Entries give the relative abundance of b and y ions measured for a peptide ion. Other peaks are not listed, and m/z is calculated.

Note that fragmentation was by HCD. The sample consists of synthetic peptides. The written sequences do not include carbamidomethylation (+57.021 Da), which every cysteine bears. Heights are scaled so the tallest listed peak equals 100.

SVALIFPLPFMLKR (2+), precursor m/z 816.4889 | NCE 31
[175.119,3] <y1>, [187.108,11] <b2>, [258.145,51] <b3>, [371.229,47] <b4>,
[484.313,11] <b5>, [501.302,7] <y8 2+>, [574.836,13] <y9 2+>, [631.381,4] <b6>,
[687.920,1] <y11 2+>, [723.439,3] <y12 2+>, [791.460,13] <y6>, [904.544,4] <y7>,
[1001.596,100] <y8>, [1148.665,77] <y9>, [1261.749,27] <y10>, [1374.833,3] <y11>,
[1445.870,3] <y12>

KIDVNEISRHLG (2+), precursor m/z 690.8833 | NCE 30
[189.123,5] <y2>, [242.186,15] <b2>, [326.182,17] <y3>, [357.213,25] <b3>,
[456.282,14] <b4>, [463.246,3] <y8 2+>, [482.283,8] <y4>, [512.780,5] <y9 2+>,
[528.296,7] <b9 2+>, [569.315,30] <y5>, [570.294,37] <y10 2+>, [596.825,37] <b10 2+>,
[626.836,19] <y11 2+>, [653.367,54] <b11 2+>, [699.367,6] <b6>, [811.442,28] <y7>,
[812.451,12] <b7>, [925.485,77] <y8>, [1024.553,43] <y9>, [1055.584,9] <b9>,
[1139.580,100] <y10>, [1252.664,24] <y11>

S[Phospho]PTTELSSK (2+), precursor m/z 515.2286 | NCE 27
[147.113,48] <y1>, [234.145,30] <y2>, [265.058,38] <b2>, [321.177,32] <y3>,
[366.106,12] <b3>, [431.729,24] <y8 2+>, [434.261,28] <y4>, [563.304,46] <y5>,
[664.351,100] <y6>, [765.399,35] <y7>

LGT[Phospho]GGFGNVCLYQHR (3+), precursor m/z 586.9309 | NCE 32
[171.113,17] <b2>, [175.119,20] <y1>, [220.622,1] <y3 2+>, [302.154,6] <y4 2+>,
[312.178,26] <y2>, [352.127,6] <b3>, [358.696,6] <y5 2+>, [438.711,18] <y6 2+>,
[440.236,40] <y3>, [488.245,9] <y7 2+>, [545.267,5] <y8 2+>, [573.777,24] <y9 2+>,
[603.300,83] <y4>, [647.311,22] <y10 2+>, [675.822,15] <y11 2+>, [704.333,37] <y12 2+>,
[716.384,67] <y5>, [784.303,10] <b8>, [823.351,2] <y14 2+>, [876.414,100] <y6>,
[883.371,3] <b9>, [975.483,17] <y7>, [1089.526,7] <y8>, [1146.547,13] <y9>,
[1293.616,2] <y10>, [1407.659,2] <y12>

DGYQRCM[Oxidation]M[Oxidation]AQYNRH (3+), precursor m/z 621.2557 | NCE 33
[156.077,96] <y1>, [173.056,17] <b2>, [295.146,15] <y4 2+>, [312.178,13] <y2>,
[336.119,9] <b3>, [390.658,7] <b6 2+>, [394.694,11] <y6 2+>, [426.221,34] <y3>,
[464.178,32] <b4>, [468.211,7] <y7 2+>, [537.694,24] <b8 2+>, [541.729,7] <y8 2+>,
[589.284,100] <y4>, [620.279,14] <b5>, [699.795,36] <y10 2+>, [717.343,74] <y5>,
[763.824,27] <y11 2+>, [780.309,10] <b6>, [788.380,43] <y6>, [845.356,15] <y12 2+>,
[873.867,9] <y13 2+>

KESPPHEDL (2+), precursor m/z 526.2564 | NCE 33
[132.102,11] <y1>, [247.129,9] <y2>, [258.145,11] <b2>, [338.674,30] <b6 2+>,
[345.177,12] <b3>, [354.172,2] <y6 2+>, [376.171,3] <y3>, [403.196,23] <b7 2+>,
[442.230,5] <b4>, [460.709,37] <b8 2+>, [513.230,22] <y4>, [539.282,13] <b5>,
[610.283,33] <y5>, [676.341,20] <b6>, [707.336,100] <y6>, [794.368,50] <y7>,
[805.384,5] <b7>, [920.411,3] <b8>, [923.411,17] <y8>

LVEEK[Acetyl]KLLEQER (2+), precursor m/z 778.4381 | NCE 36
[175.119,23] <y1>, [213.160,36] <b2>, [304.162,7] <y2>, [342.202,12] <b3>,
[432.220,26] <y3>, [458.267,4] <y7 2+>, [471.245,6] <b4>, [543.319,18] <y8 2+>,
[561.263,35] <y4>, [607.841,5] <y9 2+>, [641.350,4] <b5>, [672.362,15] <y10 2+>,
[674.347,65] <y5>, [721.896,10] <y11 2+>, [769.445,8] <b6>, [787.431,100] <y6>,
[882.529,8] <b7>, [915.526,82] <y7>, [1085.631,39] <y8>, [1214.674,32] <y9>,
[1343.717,48] <y10>, [1442.785,2] <y11>

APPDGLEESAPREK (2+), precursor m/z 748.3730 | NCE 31
[169.097,22] <b2>, [266.150,1] <b3>, [381.177,4] <b4>, [438.198,2] <b5>,
[529.309,8] <y4>, [551.282,5] <b6>, [558.288,3] <y10 2+>, [600.346,3] <y5>,
[615.802,1] <y11 2+>, [664.328,25] <y12 2+>, [680.325,2] <b7>, [687.378,9] <y6>,
[712.854,100] <y13 2+>, [809.368,2] <b8>, [816.421,7] <y7>, [896.400,2] <b9>,
[945.464,11] <y8>, [967.437,2] <b10>, [1058.548,3] <y9>, [1115.569,13] <y10>,
[1230.596,5] <y11>, [1327.649,57] <y12>

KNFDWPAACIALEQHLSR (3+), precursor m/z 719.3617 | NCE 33
[175.119,30] <y1>, [256.651,2] <y4 2+>, [262.151,20] <y2>, [375.235,19] <y3>,
[390.214,5] <b3>, [394.690,4] <b6 2+>, [430.208,13] <b7 2+>, [441.743,12] <y7 2+>,
[465.727,11] <b8 2+>, [477.262,14] <y8 2+>, [505.241,18] <b4>, [512.294,35] <y4>,
[545.742,6] <b9 2+>, [613.819,18] <y10 2+>, [640.353,38] <y5>, [649.338,4] <y11 2+>,
[691.320,33] <b5>, [733.383,33] <y13 2+>, [769.395,68] <y6>, [826.422,17] <y14 2+>,
[859.410,20] <b7>, [882.479,70] <y7>, [930.447,30] <b8>, [953.516,100] <y8>,
[1066.600,32] <y9>, [1090.477,33] <b9>, [1226.631,26] <y10>, [1297.668,12] <y11>,
[1368.705,6] <y12>, [1465.758,5] <y13>

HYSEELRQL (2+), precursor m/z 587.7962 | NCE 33
[260.160,1] <y2>, [301.130,48] <b2>, [388.162,2] <b3>, [416.262,4] <y3>,
[458.220,4] <b7 2+>, [517.204,2] <b4>, [522.249,5] <b8 2+>, [529.346,14] <y4>,
[646.247,4] <b5>, [658.388,8] <y5>, [759.331,1] <b6>, [787.431,9] <y6>,
[874.463,100] <y7>, [1037.526,74] <y8>

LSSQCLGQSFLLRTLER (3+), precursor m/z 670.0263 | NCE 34
[175.119,20] <y1>, [201.123,16] <b2>, [304.162,1] <y2>, [394.243,2] <y6 2+>,
[416.214,2] <b4>, [417.246,1] <y3>, [450.785,3] <y7 2+>, [518.293,4] <y4>,
[524.319,4] <y8 2+>, [567.835,12] <y9 2+>, [576.245,2] <b5>, [631.864,11] <y10 2+>,
[660.375,97] <y11 2+>, [716.917,66] <y12 2+>, [796.932,100] <y13 2+>, [852.959,19] <b15 2+>,
[860.962,19] <y14 2+>, [904.478,52] <y15 2+>, [947.994,46] <y16 2+>

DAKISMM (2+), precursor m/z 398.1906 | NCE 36
[150.058,100] <y1>, [187.071,7] <b2>, [281.099,6] <y2>, [315.166,8] <b3>,
[428.250,8] <b4>, [609.310,4] <y5>, [646.323,3] <b6>

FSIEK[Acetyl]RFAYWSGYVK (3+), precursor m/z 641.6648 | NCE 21
[147.113,2] <y1>, [235.108,22] <b2>, [370.192,4] <y6 2+>, [402.224,1] <b6 2+>,
[451.724,8] <y7 2+>, [466.266,4] <y4>, [475.758,6] <b7 2+>, [477.234,4] <b4>,
[511.277,23] <b8 2+>, [553.298,11] <y5>, [592.809,9] <b9 2+>, [638.827,8] <y10 2+>,
[685.848,4] <b10 2+>, [723.880,23] <y11 2+>, [729.364,1] <b11 2+>, [739.377,19] <y6>,
[788.401,65] <y12 2+>, [844.943,100] <y13 2+>, [888.459,68] <y14 2+>, [888.941,31] <b14 2+>,
[902.441,25] <y7>, [973.478,4] <y8>, [1021.547,6] <b8>, [1120.546,2] <y9>,
[1184.610,4] <b9>

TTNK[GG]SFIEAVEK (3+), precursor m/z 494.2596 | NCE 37
[147.113,41] <y1>, [203.103,34] <b2>, [276.155,70] <y2>, [317.146,3] <b3>,
[323.661,4] <b5 2+>, [375.224,41] <y3>, [397.196,2] <b6 2+>, [446.261,70] <y4>,
[559.283,10] <b4>, [575.304,100] <y5>, [582.817,2] <y9 2+>, [646.315,8] <b5>,
[688.388,47] <y6>, [793.384,11] <b6>, [835.456,14] <y7>, [906.468,2] <b7>,
[922.488,15] <y8>